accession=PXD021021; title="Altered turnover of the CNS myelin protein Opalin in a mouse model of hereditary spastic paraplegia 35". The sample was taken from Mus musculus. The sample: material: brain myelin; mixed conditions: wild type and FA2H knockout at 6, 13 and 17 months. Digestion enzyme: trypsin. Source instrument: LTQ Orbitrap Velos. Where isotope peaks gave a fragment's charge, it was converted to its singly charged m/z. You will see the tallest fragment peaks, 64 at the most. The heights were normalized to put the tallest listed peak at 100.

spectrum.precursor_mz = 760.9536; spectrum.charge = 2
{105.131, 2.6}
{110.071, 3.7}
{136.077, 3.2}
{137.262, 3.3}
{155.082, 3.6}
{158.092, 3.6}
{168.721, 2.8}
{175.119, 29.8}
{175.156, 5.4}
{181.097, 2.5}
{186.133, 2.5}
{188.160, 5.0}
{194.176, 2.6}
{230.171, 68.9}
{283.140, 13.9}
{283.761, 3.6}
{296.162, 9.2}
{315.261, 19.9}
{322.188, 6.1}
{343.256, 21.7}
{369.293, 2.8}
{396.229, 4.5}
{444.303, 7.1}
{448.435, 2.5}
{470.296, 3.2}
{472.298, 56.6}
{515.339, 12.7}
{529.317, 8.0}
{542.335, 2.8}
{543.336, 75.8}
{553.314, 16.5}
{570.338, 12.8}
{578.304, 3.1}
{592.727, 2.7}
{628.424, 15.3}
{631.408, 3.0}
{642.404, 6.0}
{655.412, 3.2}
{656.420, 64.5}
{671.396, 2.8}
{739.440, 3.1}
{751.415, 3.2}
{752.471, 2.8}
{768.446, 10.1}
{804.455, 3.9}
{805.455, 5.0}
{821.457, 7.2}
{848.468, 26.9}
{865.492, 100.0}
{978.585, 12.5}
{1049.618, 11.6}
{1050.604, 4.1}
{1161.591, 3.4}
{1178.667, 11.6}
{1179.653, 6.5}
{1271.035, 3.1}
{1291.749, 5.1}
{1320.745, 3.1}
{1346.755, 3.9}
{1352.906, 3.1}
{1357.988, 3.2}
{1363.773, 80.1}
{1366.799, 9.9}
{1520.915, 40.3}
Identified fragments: 155.082 (int. PG); 158.092 (y1-NH3); 175.119 (y1); 230.171 (intact tag); 283.140 (int. PGQ); 296.162 (int. PPT); 315.261 (a1); 343.256 (b1); 396.229 (int. PGQL); 444.303 (a2); 472.298 (b2); 515.339 (a3); 543.336 (b3); 553.314 (y5-NH3); 570.338 (y5); 628.424 (a4); 656.420 (b4); 671.396 (y6); 751.415 (y7-NH3); 768.446 (y7); 848.468 (y8-NH3); 865.492 (y8); 978.585 (y9); 1049.618 (y10); 1178.667 (y11); 1520.915 (precursor)
ID: (tmt)-LEALPPTPGQLR
Certainty: very strong
Could also be: none
PTMs: a TMT 6/10/11-plex tag on the N-terminus | Calculated monoisotopic mass: 1519.8925 Da | Intensity explained: 74% | Bonds covered: 8 of 11 | Neutral mass: 1519.893 Da